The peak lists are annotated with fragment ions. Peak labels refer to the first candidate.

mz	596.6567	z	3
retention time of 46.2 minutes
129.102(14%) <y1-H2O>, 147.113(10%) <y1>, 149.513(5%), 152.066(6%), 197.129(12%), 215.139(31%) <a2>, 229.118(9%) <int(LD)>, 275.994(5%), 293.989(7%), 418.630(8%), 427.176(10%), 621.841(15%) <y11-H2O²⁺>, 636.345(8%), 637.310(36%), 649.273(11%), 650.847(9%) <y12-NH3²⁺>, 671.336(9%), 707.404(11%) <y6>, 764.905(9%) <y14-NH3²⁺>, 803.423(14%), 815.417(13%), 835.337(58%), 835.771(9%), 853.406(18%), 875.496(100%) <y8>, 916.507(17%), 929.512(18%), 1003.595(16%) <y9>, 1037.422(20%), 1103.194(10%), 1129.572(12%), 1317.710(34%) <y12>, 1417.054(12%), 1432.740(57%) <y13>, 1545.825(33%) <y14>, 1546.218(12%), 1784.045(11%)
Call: EILDGQEKPATQLFAK
Confidence in the match: 90%
Other contenders: -
Elemental formula: C80H130N20O26 | Calculated monoisotopic mass: 1786.9465 Da | Matched intensity: 50% | Bonds covered: 7 of 15 | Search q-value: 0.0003 | Organism: Staphylococcus aureus | Precursor neutral mass: 1786.948 Da

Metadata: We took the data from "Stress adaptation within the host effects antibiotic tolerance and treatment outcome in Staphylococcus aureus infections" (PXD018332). Taxonomy: Staphylococcus aureus. The sample: extract: insoluble protein fraction, trypsin digest. The protein sample was treated with trypsin for digestion. Spectrometer: Q Exactive.